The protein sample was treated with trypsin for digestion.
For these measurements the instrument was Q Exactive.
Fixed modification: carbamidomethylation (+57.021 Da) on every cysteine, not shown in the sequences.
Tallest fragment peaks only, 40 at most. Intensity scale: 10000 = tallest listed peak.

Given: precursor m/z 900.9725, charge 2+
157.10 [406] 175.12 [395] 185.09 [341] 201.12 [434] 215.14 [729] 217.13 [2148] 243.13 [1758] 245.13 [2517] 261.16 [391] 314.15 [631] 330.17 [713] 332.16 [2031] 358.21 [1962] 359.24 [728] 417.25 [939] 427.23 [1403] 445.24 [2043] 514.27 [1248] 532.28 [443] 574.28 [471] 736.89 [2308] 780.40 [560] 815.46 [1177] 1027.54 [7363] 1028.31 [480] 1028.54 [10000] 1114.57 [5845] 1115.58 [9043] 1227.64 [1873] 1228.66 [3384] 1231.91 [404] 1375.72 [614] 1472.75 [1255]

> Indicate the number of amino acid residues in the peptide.
The peptide has 16 residues.

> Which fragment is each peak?
1027.54 (y(9)), 1114.57 (y(10)), 445.24 (SPFL internal), 332.16 (SPF internal), 358.21 (PFL internal), 1227.64 (y(11)), 243.13 (b(2)), 514.27 (y(9)++), 815.46 (y(7)), 215.14 (a(2)), 359.24 (y(3)), 330.17 (b(3)), 314.15 (SPF-H2O internal), 574.28 (b(5)), 175.12 (y(1))

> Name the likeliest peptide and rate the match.
LESPFLSPDEVLDIAR
Match probability: 99%

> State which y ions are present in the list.
y1, y3, y7, y9, y10 and y11.

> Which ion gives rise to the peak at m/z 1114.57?
What appears at m/z 1114.57 is y(10), namely the last 10 residues (SPDEVLDIAR), charge 1+.

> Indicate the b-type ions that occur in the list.
b2, b3 and b5.